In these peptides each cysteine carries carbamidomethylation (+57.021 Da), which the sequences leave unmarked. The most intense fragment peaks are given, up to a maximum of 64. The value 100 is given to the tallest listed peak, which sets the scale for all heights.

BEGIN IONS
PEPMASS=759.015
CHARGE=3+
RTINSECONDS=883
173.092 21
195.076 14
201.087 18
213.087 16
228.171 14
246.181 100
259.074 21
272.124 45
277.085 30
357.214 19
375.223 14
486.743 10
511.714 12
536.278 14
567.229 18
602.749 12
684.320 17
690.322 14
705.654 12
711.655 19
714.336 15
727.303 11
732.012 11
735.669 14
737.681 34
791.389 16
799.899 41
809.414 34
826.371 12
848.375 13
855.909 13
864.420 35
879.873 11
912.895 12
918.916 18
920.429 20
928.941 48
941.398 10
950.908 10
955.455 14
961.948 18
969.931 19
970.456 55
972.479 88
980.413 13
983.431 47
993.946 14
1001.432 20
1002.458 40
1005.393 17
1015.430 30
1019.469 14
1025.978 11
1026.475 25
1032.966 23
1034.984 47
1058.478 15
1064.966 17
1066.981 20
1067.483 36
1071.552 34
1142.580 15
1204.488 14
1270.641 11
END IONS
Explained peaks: 246.181 -> y2+ | 972.479 -> y7+ | 970.456 -> y16-CH4SO++ | 928.941 -> y15++ | 1034.984 -> y17-CH4SO++ | 272.124 -> b3+ | 799.899 -> y13++ | 1002.458 -> y16++ | 1067.483 -> y17++ 13C | 864.420 -> y14++ | 809.414 -> y6+ | 1071.552 -> y8+ | 737.681 -> parent-CH4SO+++ | 277.085 -> EM(+15.99) internal | 1015.430 -> b17++ | 259.074 -> EM(+15.99)-H2O internal | 173.092 -> AE-CO internal | 920.429 -> y15-NH3++ | 1066.981 -> y17++ | 357.214 -> y3-H2O+ | 711.655 -> y17+++ | 567.229 -> b10++ | 201.087 -> AE internal | 1064.966 -> b18++ | 1005.393 -> b9+ | 1142.580 -> y9+ | 955.455 -> y7-NH3+ | 536.278 -> y8++ | 375.223 -> y3+ | 228.171 -> y2-H2O+ | 993.946 -> y16-NH3++ | 1204.488 -> b11+ | 855.909 -> y14-NH3++ | 602.749 -> b11++ | 826.371 -> b8-CH4SO+ | 1270.641 -> y10+ | 950.908 -> b16++ | 941.398 -> b9-CH4SO+ | 486.743 -> y7++
Proposed peptide: AAEM(+15.99)EEGRDQAVYYRDEVK (99%)
PTMs: oxidation on M4
Elemental formula: C95H147N27O36S
Monoisotopic mass: 2274.0223 Da
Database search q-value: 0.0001
Taxon: Roseburia intestinalis
Observed mass: 2274.023 Da
Residues the ladder does not order: G7-D9, Y14-D16

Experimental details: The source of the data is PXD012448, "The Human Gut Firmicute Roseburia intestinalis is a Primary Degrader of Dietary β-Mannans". Taxonomy: Roseburia intestinalis L1-82. Recorded for this sample: strain: L1-82; genome: PRJNA30005; medium: YCFA with 0.5% glucose; time: mid-exponential phase. Digestion protease: trypsin. For these measurements the instrument was Q Exactive and fragmentation was done by HCD.